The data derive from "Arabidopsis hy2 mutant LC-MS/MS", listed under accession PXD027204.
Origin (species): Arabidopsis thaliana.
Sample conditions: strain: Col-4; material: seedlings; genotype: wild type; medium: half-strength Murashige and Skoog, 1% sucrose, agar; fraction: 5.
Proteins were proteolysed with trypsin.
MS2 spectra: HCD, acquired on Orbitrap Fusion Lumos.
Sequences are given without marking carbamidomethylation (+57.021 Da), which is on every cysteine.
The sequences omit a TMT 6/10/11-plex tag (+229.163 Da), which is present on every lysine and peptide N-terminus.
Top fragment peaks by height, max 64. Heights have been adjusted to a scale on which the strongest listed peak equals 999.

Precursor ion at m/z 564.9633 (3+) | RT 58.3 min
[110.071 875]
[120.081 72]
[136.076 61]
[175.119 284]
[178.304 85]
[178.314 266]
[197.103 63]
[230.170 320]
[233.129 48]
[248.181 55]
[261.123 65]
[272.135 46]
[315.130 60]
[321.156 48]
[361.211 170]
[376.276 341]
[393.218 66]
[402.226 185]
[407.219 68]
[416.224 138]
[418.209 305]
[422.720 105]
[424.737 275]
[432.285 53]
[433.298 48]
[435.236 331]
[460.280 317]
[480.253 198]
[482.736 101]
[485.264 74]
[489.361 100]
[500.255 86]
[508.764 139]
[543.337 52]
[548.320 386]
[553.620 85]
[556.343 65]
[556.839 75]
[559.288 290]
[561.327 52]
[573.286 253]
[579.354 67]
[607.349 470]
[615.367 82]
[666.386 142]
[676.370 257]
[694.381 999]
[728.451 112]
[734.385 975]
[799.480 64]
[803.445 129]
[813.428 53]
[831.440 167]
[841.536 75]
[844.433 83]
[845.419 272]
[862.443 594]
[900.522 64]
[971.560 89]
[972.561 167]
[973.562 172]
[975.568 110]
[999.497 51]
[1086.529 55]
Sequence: MVFSHQGEIPYR, probability 0.99
Explained intensity: 75%
Backbone bonds with an ion: 10 of 11
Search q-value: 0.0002
Measured neutral mass: 1691.868 Da
Residues whose order the peaks leave open: P10-Y11
Interpreted peaks:
y1: 175.119
y3: 435.236
y4: 548.320
y6: 734.385
y7: 862.443
y8: 999.497
y8++: 500.255
y9: 1086.529
b1: 361.211
b2: 460.280
b3: 607.349
b4: 694.381
b5: 831.440
b5++: 416.224
b6++: 480.253
b7++: 508.764
b8++: 573.286
y2-NH3: 321.156
y3-NH3: 418.209
y7-H2O: 844.433
y7-NH3: 845.419
y7-H2O++: 422.720
b4-H2O: 676.370
b5-H2O: 813.428
b5-H2O++: 407.219
a2: 432.285
a3: 579.354
a4: 666.386
a5: 803.445
prec-NH3+++: 559.288
internal PY-CO: 233.129
internal PY: 261.123
internal QGE: 315.130
immonium H: 110.071
immonium F: 120.081
immonium Y: 136.076
cleaved tag: 230.170